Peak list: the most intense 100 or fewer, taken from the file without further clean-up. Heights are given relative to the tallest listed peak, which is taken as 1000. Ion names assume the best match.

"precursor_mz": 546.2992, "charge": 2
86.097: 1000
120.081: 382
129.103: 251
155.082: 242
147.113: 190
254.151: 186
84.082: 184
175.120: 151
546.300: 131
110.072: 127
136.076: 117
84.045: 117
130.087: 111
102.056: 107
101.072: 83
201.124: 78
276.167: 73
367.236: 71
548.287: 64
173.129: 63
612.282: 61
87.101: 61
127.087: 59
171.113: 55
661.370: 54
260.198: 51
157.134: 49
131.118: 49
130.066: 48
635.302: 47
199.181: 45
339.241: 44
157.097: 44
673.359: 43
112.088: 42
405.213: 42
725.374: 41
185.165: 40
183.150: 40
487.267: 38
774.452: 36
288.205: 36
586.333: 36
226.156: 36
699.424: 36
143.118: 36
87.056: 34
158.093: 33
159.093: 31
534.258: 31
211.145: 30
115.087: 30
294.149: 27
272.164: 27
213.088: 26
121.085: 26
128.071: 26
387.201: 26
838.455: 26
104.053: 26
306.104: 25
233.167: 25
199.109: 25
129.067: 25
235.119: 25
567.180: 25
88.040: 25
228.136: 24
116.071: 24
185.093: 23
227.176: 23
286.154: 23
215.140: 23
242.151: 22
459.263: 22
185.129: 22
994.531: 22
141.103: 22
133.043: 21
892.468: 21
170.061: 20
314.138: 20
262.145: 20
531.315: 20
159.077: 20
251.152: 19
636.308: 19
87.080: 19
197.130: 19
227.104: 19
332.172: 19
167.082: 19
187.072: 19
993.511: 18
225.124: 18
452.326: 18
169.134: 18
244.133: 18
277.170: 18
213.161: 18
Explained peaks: {"84.08": "imm K-NH3", "86.10": "imm L/I", "87.06": "imm N", "87.10": "imm L/I isotope", "104.05": "imm M", "120.08": "imm F", "121.09": "imm F isotope", "127.09": "a2", "129.10": "y1-H2O", "130.09": "y1-NH3", "143.12": "internal LG-CO", "147.11": "y1", "155.08": "b2", "157.10": "internal GV", "171.11": "internal LG", "185.17": "internal VL-CO", "199.18": "internal LL-CO", "213.16": "internal VL", "226.16": "a3", "227.18": "internal LL", "254.15": "b3", "294.15": "y2", "339.24": "a4", "367.24": "b4", "546.30": "p++", "548.29": "y5-CH4SO", "612.28": "y5", "661.37": "y6-CH4SO", "725.37": "y6", "774.45": "y7-CH4SO", "838.46": "y7", "994.53": "y9"}
Call: PGVLLGFNM(+15.99)K (99%)
Mods: oxidation on M9
Chemical formula: C50H82N12O13S
Error: -0.6 ppm
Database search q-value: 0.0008
Protein: Activity-dependent neuroprotector homeobox protein (ADNP, Q9H2P0)
Neutral mass: 1090.584 Da
Order not shown by the fragments: G6-N8

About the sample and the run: The sample originates from Homo sapiens. Experimental condition: time: 3 h; method: label-free. Enzyme: trypsin. Fragmentation used: HCD.